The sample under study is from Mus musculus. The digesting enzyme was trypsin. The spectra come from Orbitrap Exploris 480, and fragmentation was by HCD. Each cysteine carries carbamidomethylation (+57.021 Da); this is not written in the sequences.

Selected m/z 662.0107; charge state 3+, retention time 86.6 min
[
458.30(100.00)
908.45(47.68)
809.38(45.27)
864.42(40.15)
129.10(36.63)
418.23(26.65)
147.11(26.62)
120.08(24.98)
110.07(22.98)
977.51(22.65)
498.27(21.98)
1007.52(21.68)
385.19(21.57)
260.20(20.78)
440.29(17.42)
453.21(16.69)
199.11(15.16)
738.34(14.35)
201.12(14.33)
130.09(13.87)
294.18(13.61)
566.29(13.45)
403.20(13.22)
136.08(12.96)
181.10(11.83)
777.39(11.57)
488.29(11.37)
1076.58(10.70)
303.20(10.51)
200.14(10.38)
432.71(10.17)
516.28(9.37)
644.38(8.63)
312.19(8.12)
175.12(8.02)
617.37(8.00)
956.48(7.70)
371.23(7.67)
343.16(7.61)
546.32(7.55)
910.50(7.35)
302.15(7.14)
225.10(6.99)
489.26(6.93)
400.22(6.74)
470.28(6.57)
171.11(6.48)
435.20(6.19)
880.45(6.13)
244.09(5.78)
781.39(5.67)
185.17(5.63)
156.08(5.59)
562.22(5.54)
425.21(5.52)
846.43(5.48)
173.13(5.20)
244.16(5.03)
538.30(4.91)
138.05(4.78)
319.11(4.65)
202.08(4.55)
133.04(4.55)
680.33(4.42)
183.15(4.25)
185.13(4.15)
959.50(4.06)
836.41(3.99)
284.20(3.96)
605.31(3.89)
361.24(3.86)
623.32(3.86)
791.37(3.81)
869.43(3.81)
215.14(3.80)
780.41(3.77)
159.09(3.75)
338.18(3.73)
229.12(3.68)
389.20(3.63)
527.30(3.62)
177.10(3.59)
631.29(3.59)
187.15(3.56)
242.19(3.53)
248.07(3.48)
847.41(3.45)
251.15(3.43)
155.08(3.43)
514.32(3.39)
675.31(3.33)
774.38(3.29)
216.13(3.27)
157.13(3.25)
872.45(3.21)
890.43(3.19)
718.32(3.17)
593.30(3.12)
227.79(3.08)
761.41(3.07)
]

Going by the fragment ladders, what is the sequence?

The uncharged mass of the precursor at m/z 662.0107 (3+) is 1983.010 Da.

In the y series, reading runs from the C-terminus and begins at water plus a proton (19.018):
y1 147.11: +128.09 = K
y 303.20: +156.09 = a gap (could be R, or G + V, in either order)
y 418.23: +115.03 = maybe D
y 546.32: +128.09 = K
y 617.37: +71.05 = A
y 777.39: +160.02 = C(+57.02)
y 864.42: +87.03 = S
y 977.51: +113.09 = L/I
y 1076.58: +99.07 = V
From: last y ion; to: whole peptide (MH+); difference: 907.44 = unidentified residues

Beginning at a proton (1.007), read the b ions from the N-terminus:
b2 229.12: +228.11 = a gap (could be D + L/I, or E + V, or M + P, in either order)
b4 453.21: +224.09 = a gap (could be H + S, in either order)
b5 566.29: +113.08 = L/I
b6 623.32: +57.03 = G
b7 738.34: +115.02 = D
b8 809.38: +71.04 = A
b9 908.45: +99.07 = V
b10 1007.52: +99.07 = V

The steps fix <228.11><224.09>LGDAVVLSCAK<115.03><156.09>K, where a mass stands for residues that they leave open. Each L may be isoleucine.

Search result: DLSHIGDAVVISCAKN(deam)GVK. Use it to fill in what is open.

Gap 228.11 -> DL (228.111)
Gap 224.09 -> SH (224.091)
Gap 115.03 -> N(deam) (115.027)
Gap 156.09 -> GV (156.090)
The whole peptide comes to 1983.010 Da, against 1983.010 measured.

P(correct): 98%
Explained peaks:
b9: 908.45
b8: 809.38
y8: 864.42
y1-H2O: 129.10
y4: 418.23
y1: 147.11
immonium H: 110.07
y9: 977.51
b10: 1007.52
b4: 453.21
b7: 738.34
a2: 201.12
y1-NH3: 130.09
b5: 566.29
y7: 777.39
y10: 1076.58
y3: 303.20
internal-AK: 200.14
y8²⁺: 432.71
y6: 617.37
internal-GDAV: 343.16
y5: 546.32
internal-SH: 225.10
y9²⁺: 489.26
y4-H2O: 400.22
internal-IG: 171.11
b4-H2O: 435.20
a9: 880.45
internal-GDA: 244.09
a8: 781.39
a4: 425.21
a5: 538.30
internal-SCA: 319.11
immonium C(cam): 133.04
y9-H2O: 959.50
b6-H2O: 605.31
b6: 623.32
b8-H2O: 791.37
internal-LSH: 338.18
b2: 229.12
y7²⁺: 389.20
internal-SC: 248.07
internal-HI: 251.15
b9-H2O: 890.43